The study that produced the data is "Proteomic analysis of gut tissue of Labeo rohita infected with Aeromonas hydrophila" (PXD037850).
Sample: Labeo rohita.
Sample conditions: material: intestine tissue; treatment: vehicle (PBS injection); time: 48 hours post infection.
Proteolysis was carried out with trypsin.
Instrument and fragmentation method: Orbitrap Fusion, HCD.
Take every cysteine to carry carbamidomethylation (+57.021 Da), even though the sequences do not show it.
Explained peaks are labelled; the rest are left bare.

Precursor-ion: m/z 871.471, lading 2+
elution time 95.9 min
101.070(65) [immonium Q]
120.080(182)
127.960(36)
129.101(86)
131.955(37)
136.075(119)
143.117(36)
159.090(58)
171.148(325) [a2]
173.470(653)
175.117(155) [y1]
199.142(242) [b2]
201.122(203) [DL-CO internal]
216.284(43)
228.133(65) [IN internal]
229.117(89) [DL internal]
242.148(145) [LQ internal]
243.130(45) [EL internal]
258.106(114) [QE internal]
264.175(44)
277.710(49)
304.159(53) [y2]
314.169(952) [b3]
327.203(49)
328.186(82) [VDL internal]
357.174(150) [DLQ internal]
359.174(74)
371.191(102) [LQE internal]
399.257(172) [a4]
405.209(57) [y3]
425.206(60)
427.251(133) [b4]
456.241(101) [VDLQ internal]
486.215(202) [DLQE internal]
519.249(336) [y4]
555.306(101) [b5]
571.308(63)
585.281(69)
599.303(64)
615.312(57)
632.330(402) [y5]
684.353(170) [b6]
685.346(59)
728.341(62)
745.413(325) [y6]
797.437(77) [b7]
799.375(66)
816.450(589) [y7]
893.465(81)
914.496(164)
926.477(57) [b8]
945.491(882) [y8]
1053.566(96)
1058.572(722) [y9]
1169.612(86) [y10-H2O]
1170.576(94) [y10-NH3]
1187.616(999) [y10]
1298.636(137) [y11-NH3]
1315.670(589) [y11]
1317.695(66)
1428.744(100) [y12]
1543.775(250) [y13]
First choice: VVDLQELEAIINTER
Probability: 99%
Formula: C75H128N20O27
Calculated mass: 1740.9258 Da
Intensity explained: 80%
Bond coverage: 13 of 14
Protein match: Zinc-binding protein A33 (H4Q32_004326, A0ABQ8MY51)
Position in protein: 79-93
Observed mass: 1740.927 Da
Order not fixed by the main ion series: none